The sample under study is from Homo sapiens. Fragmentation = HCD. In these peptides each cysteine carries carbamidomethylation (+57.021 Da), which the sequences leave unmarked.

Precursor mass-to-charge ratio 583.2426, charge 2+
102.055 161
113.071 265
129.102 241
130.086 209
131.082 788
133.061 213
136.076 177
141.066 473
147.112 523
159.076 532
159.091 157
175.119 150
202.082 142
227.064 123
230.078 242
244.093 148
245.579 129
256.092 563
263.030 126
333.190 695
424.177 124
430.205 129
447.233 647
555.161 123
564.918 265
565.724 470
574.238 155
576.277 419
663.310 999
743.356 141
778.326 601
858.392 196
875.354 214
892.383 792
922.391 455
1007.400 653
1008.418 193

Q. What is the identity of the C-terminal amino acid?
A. K, lysine.

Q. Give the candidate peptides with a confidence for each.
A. GTDNDSENWK, probability 99%

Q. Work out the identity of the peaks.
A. 102.055 = imm. E | 129.102 = y1-H2O | 130.086 = y1-NH3 | 131.082 = a2 | 141.066 = b2-H2O | 147.112 = y1 | 159.076 = b2 | 159.091 = imm. W | 202.082 = int(DN-CO) | 230.078 = int(DN) | 244.093 = int(EN) | 256.092 = b3-H2O | 333.190 = y2 | 430.205 = y3-NH3 | 447.233 = y3 | 574.238 = parent-H2O++ | 576.277 = y4 | 663.310 = y5 | 778.326 = y6 | 875.354 = y7-NH3 | 892.383 = y7 | 1007.400 = y8